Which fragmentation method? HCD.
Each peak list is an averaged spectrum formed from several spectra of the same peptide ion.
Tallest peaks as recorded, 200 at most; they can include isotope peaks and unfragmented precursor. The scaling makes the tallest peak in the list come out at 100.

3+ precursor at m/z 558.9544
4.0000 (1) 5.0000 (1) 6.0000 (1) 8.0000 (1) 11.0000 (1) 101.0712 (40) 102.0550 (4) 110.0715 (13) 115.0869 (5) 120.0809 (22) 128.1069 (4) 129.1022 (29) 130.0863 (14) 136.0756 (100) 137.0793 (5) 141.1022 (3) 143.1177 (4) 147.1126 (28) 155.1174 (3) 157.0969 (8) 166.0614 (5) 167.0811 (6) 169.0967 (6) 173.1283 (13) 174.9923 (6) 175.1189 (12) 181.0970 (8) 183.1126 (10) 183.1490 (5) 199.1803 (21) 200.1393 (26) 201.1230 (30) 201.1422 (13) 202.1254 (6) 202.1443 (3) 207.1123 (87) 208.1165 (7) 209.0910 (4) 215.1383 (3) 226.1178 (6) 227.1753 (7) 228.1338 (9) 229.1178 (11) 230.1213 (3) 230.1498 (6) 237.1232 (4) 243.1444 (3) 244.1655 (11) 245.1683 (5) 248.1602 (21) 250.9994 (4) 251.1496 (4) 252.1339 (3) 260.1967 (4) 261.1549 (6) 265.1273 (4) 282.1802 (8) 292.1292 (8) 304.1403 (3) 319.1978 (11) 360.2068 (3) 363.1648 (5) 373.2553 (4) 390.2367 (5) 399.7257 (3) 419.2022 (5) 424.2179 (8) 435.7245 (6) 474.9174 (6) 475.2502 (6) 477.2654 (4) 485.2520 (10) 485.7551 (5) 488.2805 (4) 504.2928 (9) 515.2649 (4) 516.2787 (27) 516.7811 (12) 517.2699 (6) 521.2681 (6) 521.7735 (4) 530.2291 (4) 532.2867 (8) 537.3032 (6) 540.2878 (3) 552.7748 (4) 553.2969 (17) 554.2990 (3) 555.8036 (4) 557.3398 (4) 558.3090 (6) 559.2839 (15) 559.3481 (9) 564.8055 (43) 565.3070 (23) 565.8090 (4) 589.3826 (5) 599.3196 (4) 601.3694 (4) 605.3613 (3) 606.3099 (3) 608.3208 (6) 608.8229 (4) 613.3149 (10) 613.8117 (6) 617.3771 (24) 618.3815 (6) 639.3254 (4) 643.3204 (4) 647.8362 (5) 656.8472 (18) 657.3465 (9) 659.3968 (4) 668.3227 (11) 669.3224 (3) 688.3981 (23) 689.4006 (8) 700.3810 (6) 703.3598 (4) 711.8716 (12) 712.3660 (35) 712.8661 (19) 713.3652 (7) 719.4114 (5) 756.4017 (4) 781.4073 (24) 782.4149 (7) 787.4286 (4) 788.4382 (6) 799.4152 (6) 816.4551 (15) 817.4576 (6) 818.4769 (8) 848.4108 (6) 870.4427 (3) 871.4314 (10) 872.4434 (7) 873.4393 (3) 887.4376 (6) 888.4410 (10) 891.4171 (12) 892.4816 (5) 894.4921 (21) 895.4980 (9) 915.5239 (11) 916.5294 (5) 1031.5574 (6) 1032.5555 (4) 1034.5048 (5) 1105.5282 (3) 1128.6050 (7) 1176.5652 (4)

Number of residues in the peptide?
15 amino acid residues.

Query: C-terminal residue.
K, lysine.

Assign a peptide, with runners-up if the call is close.
AYQPSPHLLDYAATK
Estimated confidence: high, 99%

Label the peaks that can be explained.
- y1+, 147.1126
- y2+, 248.1602
- y3+, 319.1978
- y4+, 390.2367
- y5+, 553.2969
- y6+, 668.3227
- y7+, 781.4073
- y8+, 894.4921
- y9+, 1031.5574
- y9++, 516.2787
- y10+, 1128.6050
- y10++, 564.8055
- y11++, 608.3208
- y12++, 656.8472
- b3+, 363.1648
- y1-H2O+, 129.1022
- y1-NH3+, 130.0863
- y2-H2O+, 230.1498
- y10-H2O++, 555.8036
- y11-H2O++, 599.3196
- y12-H2O++, 647.8362
- y13-H2O++, 711.8716
- y13-NH3++, 712.3660
- b5-NH3+, 530.2291
- b10-NH3+, 1105.5282
- b10-H2O++, 552.7748
- a2+, 207.1123
- internal LL-CO, 199.1803
- internal LD-CO, 201.1230
- internal QP, 226.1178
- internal LL, 227.1753
- internal LD, 229.1178
- internal HL, 251.1496
- internal YQ, 292.1292
- internal PSPH, 419.2022
- internal PSPHL, 532.2867
- immonium Q, 101.0712
- immonium H, 110.0715
- immonium Y, 136.0756
- immonium Y M+1, 137.0793
- internal LD-CO M+1, 202.1254
- a2+ M+1, 208.1165
- internal LD M+1, 230.1213
- y9++ M+1, 516.7811
- y5+ M+1, 554.2990
- y10++ M+1, 565.3070
- y10++ M+2, 565.8090
- y11++ M+1, 608.8229
- y12++ M+1, 657.3465
- y6+ M+1, 669.3224
- y13-NH3++ M+1, 712.8661
- y13-NH3++ M+2, 713.3652
- y7+ M+1, 782.4149
- y8+ M+1, 895.4980
- y9+ M+1, 1032.5555

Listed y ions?
y1, y2, y3, y4, y5, y6, y7, y8, y9, y10, y11 and y12.

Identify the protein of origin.
Uncharacterized oxidoreductase YghA (yghA, P0AG84), residues 189 to 203.